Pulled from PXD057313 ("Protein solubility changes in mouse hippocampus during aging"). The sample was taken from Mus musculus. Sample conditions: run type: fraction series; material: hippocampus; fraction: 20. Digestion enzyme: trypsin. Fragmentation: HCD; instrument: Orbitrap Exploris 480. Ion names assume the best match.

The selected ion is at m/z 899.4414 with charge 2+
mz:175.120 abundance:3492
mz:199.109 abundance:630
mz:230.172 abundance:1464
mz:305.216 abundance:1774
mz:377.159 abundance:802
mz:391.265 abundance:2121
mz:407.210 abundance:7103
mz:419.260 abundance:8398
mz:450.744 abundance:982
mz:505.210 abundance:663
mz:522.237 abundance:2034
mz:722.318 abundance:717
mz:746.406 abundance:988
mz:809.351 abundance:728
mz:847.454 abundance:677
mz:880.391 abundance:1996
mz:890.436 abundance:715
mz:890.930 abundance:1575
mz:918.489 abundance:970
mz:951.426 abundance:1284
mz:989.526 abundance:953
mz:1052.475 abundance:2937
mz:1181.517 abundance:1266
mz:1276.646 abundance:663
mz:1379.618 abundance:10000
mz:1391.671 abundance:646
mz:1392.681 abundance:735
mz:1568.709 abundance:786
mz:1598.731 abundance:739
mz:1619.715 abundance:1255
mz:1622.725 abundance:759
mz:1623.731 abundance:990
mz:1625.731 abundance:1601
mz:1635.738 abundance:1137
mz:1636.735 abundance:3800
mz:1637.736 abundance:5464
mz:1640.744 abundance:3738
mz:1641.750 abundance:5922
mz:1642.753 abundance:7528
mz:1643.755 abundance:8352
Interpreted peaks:
175.120 → y(1)
407.210 → y(3)
522.237 → y(4)
722.318 → y(6)
809.351 → y(7)
880.391 → y(8)
951.426 → y(9)
1052.475 → y(10)
1181.517 → y(11)
1379.618 → y(13)
419.260 → b(1)
746.406 → b(4)
847.454 → b(5)
918.489 → b(6)
989.526 → b(7)
1276.646 → b(10)
1391.671 → b(11)
505.210 → y(4)-NH3
391.265 → a(1)
890.436 → precursor-H2O^2
890.930 → precursor-NH3^2
199.109 → internal PT
305.216 → whole tag
1392.681 → b(11) iso1
Rank 1: [TMTpro]-NPTETAASAEDMTR (high, 99%)
Chemical formula: C66[13C]7H121N19[15N]2O29S; Monoisotopic mass: 1796.8535 Da; Error: +8.2 ppm; Intensity explained: 54%; Cleavages seen: 10 of 13; Neutral mass: 1796.868 Da; Residues whose order the peaks leave open: P2-T3, A9-E10, M12-T13